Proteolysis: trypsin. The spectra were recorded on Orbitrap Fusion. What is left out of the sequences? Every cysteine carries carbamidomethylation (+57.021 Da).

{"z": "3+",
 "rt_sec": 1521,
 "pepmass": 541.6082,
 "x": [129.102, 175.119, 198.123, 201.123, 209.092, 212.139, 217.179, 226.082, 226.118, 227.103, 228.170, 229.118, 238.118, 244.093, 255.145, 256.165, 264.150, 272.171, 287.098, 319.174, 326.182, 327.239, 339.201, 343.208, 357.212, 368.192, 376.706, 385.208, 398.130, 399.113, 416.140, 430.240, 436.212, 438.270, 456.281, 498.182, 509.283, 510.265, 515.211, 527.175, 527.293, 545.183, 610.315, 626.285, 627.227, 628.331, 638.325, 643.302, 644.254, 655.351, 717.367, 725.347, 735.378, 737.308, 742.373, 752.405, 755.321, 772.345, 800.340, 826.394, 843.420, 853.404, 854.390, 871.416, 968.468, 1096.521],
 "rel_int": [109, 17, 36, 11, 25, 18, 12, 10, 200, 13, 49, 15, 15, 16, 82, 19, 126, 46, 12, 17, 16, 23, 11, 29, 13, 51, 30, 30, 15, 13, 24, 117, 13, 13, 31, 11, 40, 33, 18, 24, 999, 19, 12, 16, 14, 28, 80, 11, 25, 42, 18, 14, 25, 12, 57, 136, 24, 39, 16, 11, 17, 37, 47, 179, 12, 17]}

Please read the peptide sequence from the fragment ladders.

A neutral mass of 1621.803 Da follows from the precursor at m/z 541.6082 with charge 3+.

From a start of water plus a proton (19.018), the y ions read from the C-terminal end:
y1 175.119: +156.101 = R
y2 272.171: +97.052 = P
y3 343.208: +71.037 = A
y4 430.240: +87.032 = S
y5 527.293: +97.053 = P
y6 655.351: +128.058 = Q
y7 752.405: +97.054 = P
From the last y ion up to MH+: 870.41 = residues left unassigned

For the b series, read from the N-terminus and start from a proton (1.007):
b2 228.170: +227.163 = possibly K + V
b3 327.239: +99.069 = V
b4 456.281: +129.042 = E
b6 628.331: +172.050 = possibly D + G
b7 742.373: +114.042 = N
b8 871.416: +129.043 = E
b9 968.468: +97.052 = P
b10 1096.521: +128.053 = Q

Partial sequence: {227.163}VE{172.050}NEPQPSAPR.

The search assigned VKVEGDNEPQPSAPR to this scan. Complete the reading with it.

VK weighs 227.163, for the gap of 227.163.
GD weighs 172.048, for the gap of 172.050.
Its calculated mass is 1621.806 Da, and the precursor gives 1621.803.

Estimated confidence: very likely, 95%
Annotation:
ion	m/z
y1	175.119
y2	272.171
y3	343.208
y4	430.240
y5	527.293
y5²⁺	264.150
y6	655.351
y7	752.405
y7²⁺	376.706
b2	228.170
b3	327.239
b4	456.281
b6	628.331
b7	742.373
b8	871.416
b8²⁺	436.212
b9	968.468
b10	1096.521
y2-NH3	255.145
y3-NH3	326.182
y5-H2O	509.283
y5-NH3	510.265
y6-NH3	638.325
y6-H2O²⁺	319.174
y7-NH3	735.378
y7-NH3²⁺	368.192
b4-H2O	438.270
b6-H2O	610.315
b7-NH3	725.347
b8-H2O	853.404
b8-NH3	854.390
a8	843.420
internal PQ-CO	198.123
internal VE-CO	201.123
internal EP-H2O	209.092
internal NE-H2O	226.082
internal PQ	226.118
internal EP	227.103
internal VE	229.118
internal NE	244.093
internal GDN	287.098
internal KVE-H2O	339.201
internal KVE	357.212
internal EGDN	416.140